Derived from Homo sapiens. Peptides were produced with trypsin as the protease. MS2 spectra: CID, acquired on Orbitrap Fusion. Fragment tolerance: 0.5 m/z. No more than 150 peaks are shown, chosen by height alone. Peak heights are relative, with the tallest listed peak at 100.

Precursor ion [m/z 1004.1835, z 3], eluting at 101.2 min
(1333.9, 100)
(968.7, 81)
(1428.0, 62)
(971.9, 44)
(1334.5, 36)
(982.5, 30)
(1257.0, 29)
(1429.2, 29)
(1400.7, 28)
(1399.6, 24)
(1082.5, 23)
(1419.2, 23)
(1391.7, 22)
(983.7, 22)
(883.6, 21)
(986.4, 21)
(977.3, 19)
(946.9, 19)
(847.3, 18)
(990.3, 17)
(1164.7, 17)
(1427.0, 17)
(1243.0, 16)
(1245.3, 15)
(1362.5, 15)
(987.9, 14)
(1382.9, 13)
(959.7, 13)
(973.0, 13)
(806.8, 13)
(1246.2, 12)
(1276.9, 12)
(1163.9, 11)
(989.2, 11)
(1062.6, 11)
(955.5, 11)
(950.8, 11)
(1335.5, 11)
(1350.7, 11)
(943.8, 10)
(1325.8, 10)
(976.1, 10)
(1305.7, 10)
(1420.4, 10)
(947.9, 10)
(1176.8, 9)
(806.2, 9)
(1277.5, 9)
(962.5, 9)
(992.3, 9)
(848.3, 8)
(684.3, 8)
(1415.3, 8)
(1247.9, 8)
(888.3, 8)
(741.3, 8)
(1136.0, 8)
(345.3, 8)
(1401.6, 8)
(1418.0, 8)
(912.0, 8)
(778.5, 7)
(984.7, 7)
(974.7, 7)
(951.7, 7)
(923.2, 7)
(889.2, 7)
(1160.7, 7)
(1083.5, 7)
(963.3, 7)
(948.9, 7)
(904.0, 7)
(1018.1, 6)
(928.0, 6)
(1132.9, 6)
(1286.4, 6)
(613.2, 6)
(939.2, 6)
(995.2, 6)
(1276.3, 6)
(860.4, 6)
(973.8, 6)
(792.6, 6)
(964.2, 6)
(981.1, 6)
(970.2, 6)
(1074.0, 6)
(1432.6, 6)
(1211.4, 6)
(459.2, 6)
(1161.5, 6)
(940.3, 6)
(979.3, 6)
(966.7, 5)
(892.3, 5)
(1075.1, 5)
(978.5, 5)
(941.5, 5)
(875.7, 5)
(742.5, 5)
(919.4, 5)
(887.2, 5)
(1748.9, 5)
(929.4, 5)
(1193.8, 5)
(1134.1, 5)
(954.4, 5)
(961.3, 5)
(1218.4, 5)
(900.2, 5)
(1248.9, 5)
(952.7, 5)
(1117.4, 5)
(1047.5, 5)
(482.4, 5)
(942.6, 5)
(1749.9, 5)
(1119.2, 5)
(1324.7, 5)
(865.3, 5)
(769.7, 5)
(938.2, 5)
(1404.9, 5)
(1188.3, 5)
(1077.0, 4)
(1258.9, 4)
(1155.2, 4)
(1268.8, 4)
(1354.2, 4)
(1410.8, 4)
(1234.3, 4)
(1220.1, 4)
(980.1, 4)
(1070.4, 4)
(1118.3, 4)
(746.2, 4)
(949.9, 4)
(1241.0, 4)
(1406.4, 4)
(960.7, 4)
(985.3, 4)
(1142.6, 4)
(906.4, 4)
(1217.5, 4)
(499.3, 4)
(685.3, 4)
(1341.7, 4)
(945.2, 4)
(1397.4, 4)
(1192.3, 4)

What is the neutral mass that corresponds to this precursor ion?
Using (m/z − 1.00728) × 3, the mass is 3009.529 Da.

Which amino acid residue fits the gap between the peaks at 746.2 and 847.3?
The residue mass of threonine (T) is 101.0, which matches the gap of 101.1.

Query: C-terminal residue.
Arginine, written R.

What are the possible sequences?
(tmt)-DGGPQGFTQQPLRPNLVETSC(cam)PNIR
P(correct): 99%
Close rivals: none close

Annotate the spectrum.
1333.9 [y24++]; 968.7 [b16++]; 1257.0 [b21++]; 1399.6 [y12]; 1082.5 [b18++]; 1419.2 [b24++]; 883.6 [y15++]; 847.3 [y7]; 1245.3 [b10]; 1362.5 [b23++]; 959.7 [b16-H2O++]; 806.8 [b13++]; 1246.2 [b10 M+1]; 1276.9 [y22++]; 1163.9 [y20++]; 989.2 [b8]; 1062.6 [y18++]; 976.1 [y8]; 1176.8 [b20++]; 848.3 [y7 M+1]; 684.3 [b5]; 888.3 [b7]; 741.3 [b6]; 778.5 [y13++]; 459.2 [b3]; 1117.4 [b9]; 1118.3 [b9 M+1]; 746.2 [y6]; 499.3 [y4]; 685.3 [b5 M+1]